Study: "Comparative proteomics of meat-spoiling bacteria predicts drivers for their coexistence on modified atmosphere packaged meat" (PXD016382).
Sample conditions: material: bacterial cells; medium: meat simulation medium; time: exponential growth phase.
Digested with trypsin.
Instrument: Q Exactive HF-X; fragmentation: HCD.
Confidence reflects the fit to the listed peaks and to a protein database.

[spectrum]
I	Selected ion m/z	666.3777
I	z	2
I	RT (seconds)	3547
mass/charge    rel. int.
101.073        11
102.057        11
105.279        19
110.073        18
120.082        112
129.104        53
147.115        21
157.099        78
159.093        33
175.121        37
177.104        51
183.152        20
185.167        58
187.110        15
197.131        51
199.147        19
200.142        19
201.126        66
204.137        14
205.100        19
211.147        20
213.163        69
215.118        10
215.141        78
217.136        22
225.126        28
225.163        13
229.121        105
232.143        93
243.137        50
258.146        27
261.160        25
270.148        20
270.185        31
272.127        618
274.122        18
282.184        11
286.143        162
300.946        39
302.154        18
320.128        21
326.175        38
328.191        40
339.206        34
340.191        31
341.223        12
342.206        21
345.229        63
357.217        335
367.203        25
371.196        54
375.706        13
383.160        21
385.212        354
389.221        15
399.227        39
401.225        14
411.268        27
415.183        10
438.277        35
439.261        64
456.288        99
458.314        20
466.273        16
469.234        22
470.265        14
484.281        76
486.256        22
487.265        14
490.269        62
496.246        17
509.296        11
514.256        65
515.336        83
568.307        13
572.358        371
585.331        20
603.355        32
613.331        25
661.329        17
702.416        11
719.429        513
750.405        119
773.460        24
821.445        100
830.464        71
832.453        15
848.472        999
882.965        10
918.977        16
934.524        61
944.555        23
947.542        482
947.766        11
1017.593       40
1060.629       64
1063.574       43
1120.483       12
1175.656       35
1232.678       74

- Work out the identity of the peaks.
    175.12 y1 +R
  232.14 y2 +G
  345.23 y3 +L
  458.31 y4 +L
  515.34 y5 +G
  572.36 y6 +G
  719.43 y7 +F
  848.47 y8 +E
  947.54 y9 +V
  1060.63 y10 +L
  1175.66 y11 +D
  1232.68 y12 +G
  157.10 b2 +VG
  272.13 b3 +D
  385.21 b4 +L
  484.28 b5 +V
  613.33 b6 +E
  215.12 y2-NH3
  830.46 y8-H2O
  367.20 b4-H2O
  466.27 b5-H2O
  129.10 a2
  357.22 a4
  456.29 a5
  585.33 a6
  177.10 internal FG-CO
  185.17 internal LV-CO
  201.13 internal DL-CO
  205.10 internal FG
  213.16 internal LV
  229.12 internal DL
  286.14 internal GDL
  328.19 internal DLV
  341.22 internal GGLL
  342.21 internal LVE
  102.06 immonium E
  120.08 immonium F

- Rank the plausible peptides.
    VGDLVEFGGLLGR - confident
Probably co-isolated: GVIEIAPLAYMR [z=2] - b3 270.19, b4 399.23, y6 750.41, y7 821.45, y8 934.52, y9 1063.57